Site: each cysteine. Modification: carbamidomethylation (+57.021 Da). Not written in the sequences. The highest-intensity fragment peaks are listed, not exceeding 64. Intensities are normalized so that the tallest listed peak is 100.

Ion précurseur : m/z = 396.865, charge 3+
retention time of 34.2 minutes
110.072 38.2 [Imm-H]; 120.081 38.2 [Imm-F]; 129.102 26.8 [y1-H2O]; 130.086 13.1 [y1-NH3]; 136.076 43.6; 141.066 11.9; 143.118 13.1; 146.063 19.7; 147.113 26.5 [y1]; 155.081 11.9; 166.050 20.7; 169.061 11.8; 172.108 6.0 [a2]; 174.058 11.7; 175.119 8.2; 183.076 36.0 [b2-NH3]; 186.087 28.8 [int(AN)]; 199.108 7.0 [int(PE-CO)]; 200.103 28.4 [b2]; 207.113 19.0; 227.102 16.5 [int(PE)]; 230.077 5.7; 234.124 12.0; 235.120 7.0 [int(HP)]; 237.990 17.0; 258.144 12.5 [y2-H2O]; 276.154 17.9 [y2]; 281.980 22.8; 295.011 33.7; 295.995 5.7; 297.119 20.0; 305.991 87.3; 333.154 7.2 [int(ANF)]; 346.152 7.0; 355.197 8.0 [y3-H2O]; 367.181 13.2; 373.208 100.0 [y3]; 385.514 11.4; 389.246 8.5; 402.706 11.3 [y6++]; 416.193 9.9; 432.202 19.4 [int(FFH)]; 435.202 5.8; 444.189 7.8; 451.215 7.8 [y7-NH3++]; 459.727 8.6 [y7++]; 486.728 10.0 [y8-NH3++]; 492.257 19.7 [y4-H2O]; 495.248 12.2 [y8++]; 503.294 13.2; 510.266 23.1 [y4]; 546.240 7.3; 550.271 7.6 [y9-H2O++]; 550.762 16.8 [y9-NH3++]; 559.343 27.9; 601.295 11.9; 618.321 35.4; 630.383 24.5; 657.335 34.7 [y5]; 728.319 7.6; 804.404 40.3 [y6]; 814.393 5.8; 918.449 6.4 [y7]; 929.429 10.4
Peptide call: AQANFFHPEK
Match probability: 99%
Matched intensity: 52%
Bonds covered: 8 of 9
Neutral mass: 1187.573 Da

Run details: Source organism: Homo sapiens. MS2 fragmentation method: HCD.